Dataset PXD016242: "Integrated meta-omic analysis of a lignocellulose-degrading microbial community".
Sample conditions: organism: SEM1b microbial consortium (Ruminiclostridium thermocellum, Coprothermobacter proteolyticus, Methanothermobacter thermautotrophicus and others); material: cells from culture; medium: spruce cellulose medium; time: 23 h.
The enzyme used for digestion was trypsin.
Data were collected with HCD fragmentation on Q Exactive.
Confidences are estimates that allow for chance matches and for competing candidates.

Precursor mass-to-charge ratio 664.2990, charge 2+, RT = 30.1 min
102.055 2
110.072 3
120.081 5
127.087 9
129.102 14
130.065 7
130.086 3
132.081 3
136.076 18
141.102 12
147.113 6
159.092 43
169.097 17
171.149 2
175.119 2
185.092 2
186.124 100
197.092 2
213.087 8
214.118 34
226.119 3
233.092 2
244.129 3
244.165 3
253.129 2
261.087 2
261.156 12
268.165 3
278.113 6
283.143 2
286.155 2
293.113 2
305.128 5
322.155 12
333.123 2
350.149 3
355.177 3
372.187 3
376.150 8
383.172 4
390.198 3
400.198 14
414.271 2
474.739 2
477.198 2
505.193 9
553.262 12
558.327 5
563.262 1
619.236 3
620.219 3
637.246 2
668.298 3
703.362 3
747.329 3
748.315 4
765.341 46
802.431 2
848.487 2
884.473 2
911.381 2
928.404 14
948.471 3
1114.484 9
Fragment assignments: 147.113 y1, 261.156 y2, 390.198 y3, 553.262 y4, 765.341 y6, 383.172 y6 2+, 928.404 y7, 1114.484 y8, 214.118 b2, 400.198 b3, 563.262 b4, 129.102 y1-H2O, 130.086 y1-NH3, 244.129 y2-NH3, 372.187 y3-H2O, 747.329 y6-H2O, 748.315 y6-NH3, 911.381 y7-NH3, 197.092 b2-NH3, 186.124 a2, 185.092 int. PD-CO, 213.087 int. PD, 286.155 int. VW, 293.113 int. YE, 322.155 int. WY-CO, 350.149 int. WY, 376.150 int. YPD, 505.193 int. PDYE, 619.236 int. PDYEN, 102.055 Imm-E, 136.076 Imm-Y, 159.092 Imm-W
Rank 1: NVWYPDYENK
Probability: 90%
Modifications: none
Formula: C62H82N14O19
Calculated mass: 1326.5881 Da
Error: -3.5 ppm
Share of listed intensity explained: 77%
Bonds covered: 7 of 9
Protein's organism: Coprothermobacter proteolyticus
Order taken from the database: N1-V2, P5-D6